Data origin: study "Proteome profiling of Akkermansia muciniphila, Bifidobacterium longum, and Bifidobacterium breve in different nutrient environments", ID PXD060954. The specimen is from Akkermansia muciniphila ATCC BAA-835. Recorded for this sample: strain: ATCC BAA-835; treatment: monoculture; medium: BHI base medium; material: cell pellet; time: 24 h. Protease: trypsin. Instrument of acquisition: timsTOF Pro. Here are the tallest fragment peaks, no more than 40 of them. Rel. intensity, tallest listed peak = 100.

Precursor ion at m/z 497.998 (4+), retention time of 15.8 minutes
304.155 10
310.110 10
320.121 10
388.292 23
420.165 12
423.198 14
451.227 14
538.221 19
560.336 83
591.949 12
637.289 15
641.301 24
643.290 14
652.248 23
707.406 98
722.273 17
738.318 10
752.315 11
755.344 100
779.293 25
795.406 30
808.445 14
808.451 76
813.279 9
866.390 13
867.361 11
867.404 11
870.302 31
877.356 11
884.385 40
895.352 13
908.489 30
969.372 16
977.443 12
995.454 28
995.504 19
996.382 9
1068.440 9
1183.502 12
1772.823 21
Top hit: VVDGHLDDC(+57.02)GLTFGDLKK
Confidence: fairly confident, 90%
Alternative assignments: -
Mods: carbamidomethylation on C9
Formula: C86H137N23O29S
Matched intensity: 35%
Backbone bonds with an ion: 5 of 17
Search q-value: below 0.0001
Protein: Metal dependent phosphohydrolase (Amuc_0264, B2UMF8)
Position in protein: 479-496
Residues the ladder does not order: V1-G10, G14-D15, L16-K18
Labelled peaks:
m/z 388.292: y3
m/z 560.336: y5
m/z 707.406: y6
m/z 808.451: y7
m/z 1068.440: b10
m/z 1772.823: y16-18
m/z 320.121: internal-FGD
m/z 423.198: internal-DGHL